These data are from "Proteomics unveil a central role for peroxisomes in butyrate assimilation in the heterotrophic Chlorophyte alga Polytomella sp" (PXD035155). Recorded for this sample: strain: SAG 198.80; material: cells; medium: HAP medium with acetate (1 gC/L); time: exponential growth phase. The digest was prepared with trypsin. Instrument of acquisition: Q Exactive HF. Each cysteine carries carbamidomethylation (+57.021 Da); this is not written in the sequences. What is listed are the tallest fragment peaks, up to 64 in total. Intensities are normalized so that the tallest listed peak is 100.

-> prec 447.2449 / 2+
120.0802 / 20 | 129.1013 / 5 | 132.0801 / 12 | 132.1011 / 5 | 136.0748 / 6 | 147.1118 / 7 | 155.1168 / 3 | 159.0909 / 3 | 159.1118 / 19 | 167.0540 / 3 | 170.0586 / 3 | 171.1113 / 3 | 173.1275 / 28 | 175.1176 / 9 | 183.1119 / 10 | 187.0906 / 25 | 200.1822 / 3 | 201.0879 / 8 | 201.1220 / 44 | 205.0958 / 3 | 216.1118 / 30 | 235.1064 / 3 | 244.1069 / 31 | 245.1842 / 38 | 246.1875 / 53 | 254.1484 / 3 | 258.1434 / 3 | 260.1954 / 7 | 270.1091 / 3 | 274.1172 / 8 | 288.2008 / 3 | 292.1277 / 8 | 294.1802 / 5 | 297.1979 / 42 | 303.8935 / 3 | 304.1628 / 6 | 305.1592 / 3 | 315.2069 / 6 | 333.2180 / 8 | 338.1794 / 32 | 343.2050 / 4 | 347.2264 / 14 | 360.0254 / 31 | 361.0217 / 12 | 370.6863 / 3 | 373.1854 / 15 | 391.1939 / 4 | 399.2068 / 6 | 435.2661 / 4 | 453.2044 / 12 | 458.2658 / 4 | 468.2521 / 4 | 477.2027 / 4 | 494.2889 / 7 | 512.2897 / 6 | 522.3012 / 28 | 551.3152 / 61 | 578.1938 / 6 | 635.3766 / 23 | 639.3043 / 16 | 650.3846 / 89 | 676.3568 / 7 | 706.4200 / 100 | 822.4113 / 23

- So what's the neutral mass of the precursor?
  From (m/z − 1.00728) × 2 we get 892.475 Da.

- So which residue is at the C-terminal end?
  K = lysine.

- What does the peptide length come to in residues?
  It has 8 residues.

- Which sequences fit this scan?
  GWVGFSIK
Reliability: 99%

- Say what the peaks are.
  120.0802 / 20 [imm F] | 129.1013 / 5 [y1-H2O] | 132.0801 / 12 [?] | 132.1011 / 5 [?] | 136.0748 / 6 [?] | 147.1118 / 7 [y1] | 155.1168 / 3 [?] | 159.0909 / 3 [imm W] | 159.1118 / 19 [?] | 167.0540 / 3 [?] | 170.0586 / 3 [?] | 171.1113 / 3 [?] | 173.1275 / 28 [?] | 175.1176 / 9 [?] | 183.1119 / 10 [?] | 187.0906 / 25 [?] | 200.1822 / 3 [?] | 201.0879 / 8 [?] | 201.1220 / 44 [?] | 205.0958 / 3 [?] | 216.1118 / 30 [a2] | 235.1064 / 3 [?] | 244.1069 / 31 [b2] | 245.1842 / 38 [?] | 246.1875 / 53 [?] | 254.1484 / 3 [?] | 258.1434 / 3 [?] | 260.1954 / 7 [y2] | 270.1091 / 3 [?] | 274.1172 / 8 [int(GFS-H2O)] | 288.2008 / 3 [?] | 292.1277 / 8 [int(GFS)] | 294.1802 / 5 [?] | 297.1979 / 42 [?] | 303.8935 / 3 [?] | 304.1628 / 6 [int(VGF)] | 305.1592 / 3 [?] | 315.2069 / 6 [?] | 333.2180 / 8 [?] | 338.1794 / 32 [?] | 343.2050 / 4 [?] | 347.2264 / 14 [y3] | 360.0254 / 31 [?] | 361.0217 / 12 [?] | 370.6863 / 3 [?] | 373.1854 / 15 [?] | 391.1939 / 4 [int(VGFS)] | 399.2068 / 6 [?] | 435.2661 / 4 [?] | 453.2044 / 12 [?] | 458.2658 / 4 [?] | 468.2521 / 4 [?] | 477.2027 / 4 [?] | 494.2889 / 7 [y4] | 512.2897 / 6 [?] | 522.3012 / 28 [?] | 551.3152 / 61 [y5] | 578.1938 / 6 [?] | 635.3766 / 23 [?] | 639.3043 / 16 [?] | 650.3846 / 89 [y6] | 676.3568 / 7 [?] | 706.4200 / 100 [?] | 822.4113 / 23 [?]